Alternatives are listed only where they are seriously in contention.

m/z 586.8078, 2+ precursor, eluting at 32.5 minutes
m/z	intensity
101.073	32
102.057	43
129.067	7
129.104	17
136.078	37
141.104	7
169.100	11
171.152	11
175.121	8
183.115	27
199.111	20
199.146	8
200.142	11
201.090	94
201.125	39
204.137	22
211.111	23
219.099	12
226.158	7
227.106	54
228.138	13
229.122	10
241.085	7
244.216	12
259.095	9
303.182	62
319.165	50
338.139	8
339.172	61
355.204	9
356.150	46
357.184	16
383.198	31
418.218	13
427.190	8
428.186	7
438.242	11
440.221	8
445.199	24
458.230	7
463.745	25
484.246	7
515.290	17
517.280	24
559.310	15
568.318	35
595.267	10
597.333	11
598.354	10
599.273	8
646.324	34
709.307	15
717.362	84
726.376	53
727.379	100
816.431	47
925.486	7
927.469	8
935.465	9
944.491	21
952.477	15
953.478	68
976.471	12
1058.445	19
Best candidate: EVQVAEVDQR, 99%
Modified residues: none; Precursor mass error: +15.1 ppm; Bonds covered: 7 of 9; Taxon: Carnobacterium maltaromaticum; Precursor neutral mass: 1171.601 Da; Order taken from the database: E1-V2, V7-D8
Peaks accounted for: imm Q = 101.07 | a1 = 102.06 | y1 = 175.12 | a2 = 201.13 | b2-H2O = 211.11 | b2 = 229.12 | y2 = 303.18 | b3-H2O = 339.17 | b3 = 357.18 | b4-H2O = 438.24 | y8-H2O^2+ = 463.75 | y4 = 517.28 | y5 = 646.32 | y6 = 717.36 | y7 = 816.43 | y8-NH3 = 927.47 | y8 = 944.49

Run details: Conditions of this sample: material: bacterial cells; medium: meat simulation medium; time: exponential growth phase. Digested with trypsin. Instrument and fragmentation method: Q Exactive HF-X, HCD.